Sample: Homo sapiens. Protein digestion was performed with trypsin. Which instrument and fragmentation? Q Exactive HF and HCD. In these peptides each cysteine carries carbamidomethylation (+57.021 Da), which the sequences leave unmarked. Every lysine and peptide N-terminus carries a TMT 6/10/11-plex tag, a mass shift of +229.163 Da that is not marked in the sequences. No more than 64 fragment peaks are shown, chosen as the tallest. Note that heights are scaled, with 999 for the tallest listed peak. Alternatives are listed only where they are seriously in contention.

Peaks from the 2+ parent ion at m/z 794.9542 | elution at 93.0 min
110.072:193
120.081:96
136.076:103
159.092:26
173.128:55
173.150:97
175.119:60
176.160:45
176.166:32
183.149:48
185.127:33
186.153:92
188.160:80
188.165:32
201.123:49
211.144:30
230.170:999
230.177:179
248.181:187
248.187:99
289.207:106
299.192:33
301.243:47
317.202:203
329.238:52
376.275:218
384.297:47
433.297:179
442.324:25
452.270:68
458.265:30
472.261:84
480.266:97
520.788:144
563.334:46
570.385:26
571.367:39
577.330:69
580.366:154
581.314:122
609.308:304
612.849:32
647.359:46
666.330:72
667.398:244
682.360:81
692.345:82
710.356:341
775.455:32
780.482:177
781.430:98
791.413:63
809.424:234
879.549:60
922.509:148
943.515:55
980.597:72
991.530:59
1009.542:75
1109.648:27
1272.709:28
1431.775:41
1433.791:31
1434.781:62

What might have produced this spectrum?
SYETVLSFGK (0.99)

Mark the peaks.
120.081 (Imm-F), 136.076 (Imm-Y), 173.128 (TV-CO internal), 201.123 (TV internal), 230.170 (cleaved tag), 289.207 (a1), 317.202 (b1), 376.275 (y1), 433.297 (y2), 452.270 (a2), 480.266 (b2), 563.334 (y3-NH3), 580.366 (y3), 581.314 (a3), 609.308 (b3), 667.398 (y4), 682.360 (a4), 692.345 (b4-H2O), 710.356 (b4), 780.482 (y5), 781.430 (a5), 791.413 (b5-H2O), 809.424 (b5), 879.549 (y6), 922.509 (b6), 980.597 (y7), 991.530 (b7-H2O), 1009.542 (b7), 1109.648 (y8), 1272.709 (y9)

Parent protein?
Receptor expression-enhancing protein 4 (REEP4, Q9H6H4), residues 114 to 123.